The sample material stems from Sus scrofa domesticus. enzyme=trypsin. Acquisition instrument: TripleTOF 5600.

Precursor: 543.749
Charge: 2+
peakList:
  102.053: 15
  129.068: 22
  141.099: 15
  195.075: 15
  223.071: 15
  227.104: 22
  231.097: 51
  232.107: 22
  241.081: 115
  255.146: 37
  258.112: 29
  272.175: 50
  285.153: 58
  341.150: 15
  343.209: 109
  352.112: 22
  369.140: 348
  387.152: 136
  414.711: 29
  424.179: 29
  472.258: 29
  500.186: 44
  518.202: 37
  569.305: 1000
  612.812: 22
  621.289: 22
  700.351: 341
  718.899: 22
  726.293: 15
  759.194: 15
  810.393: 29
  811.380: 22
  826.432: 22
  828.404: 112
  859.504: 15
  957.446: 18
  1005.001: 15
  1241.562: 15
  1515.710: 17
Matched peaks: [(272.175, "y2 +PR"), (343.209, "y3 +A"), (472.258, "y4 +E"), (569.305, "y5 +P"), (285.153, "y5^2+"), (700.351, "y6 +M"), (828.404, "y7 +Q"), (414.711, "y7^2+"), (957.446, "y8 +E"), (387.152, "b3 +EEQ"), (255.146, "y2-17"), (810.393, "y7-18"), (811.380, "y7-17"), (241.081, "b2-18"), (369.140, "b3-18"), (500.186, "b4-18"), (231.097, "a2"), (227.104, "int(PE)")]
Peptide: EEQMPEAPR
Assignment confidence: 0.99
Other candidates: none close
Modifications: none
Theoretical neutral mass: 1085.4812 Da
Bond coverage: 7 of 8
Neutral mass: 1085.483 Da
Order not fixed by the main ion series: P8-R9